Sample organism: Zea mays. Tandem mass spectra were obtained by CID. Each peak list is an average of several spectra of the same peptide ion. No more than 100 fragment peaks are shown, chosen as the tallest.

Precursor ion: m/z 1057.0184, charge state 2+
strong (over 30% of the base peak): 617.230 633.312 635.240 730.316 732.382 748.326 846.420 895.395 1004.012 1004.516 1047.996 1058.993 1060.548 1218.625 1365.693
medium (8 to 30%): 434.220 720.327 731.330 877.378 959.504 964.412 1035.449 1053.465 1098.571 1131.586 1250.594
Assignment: TSDTTEIFSATINVAQTDAK
Probability correct: 99%
PTMs: none
Monoisotopic mass: 2112.0223 Da
Intensity explained: 75%
Cleavages seen: 10 of 19
Identified fragments: y4 (434.22); y6 (633.31); y7 (732.38); y8 (846.42); y9 (959.50); y10 (1060.55); y11 (1131.59); y12 (1218.63); y13 (1365.69); b6 (635.24); b7 (748.33); b8 (895.40); b10 (1053.47); b6-H2O (617.23); b7-H2O (730.32); b8-H2O (877.38); b9-H2O (964.41); b10-H2O (1035.45); a7 (720.33); prec-H2O++ (1048.00); b7-H2O isotope (731.33)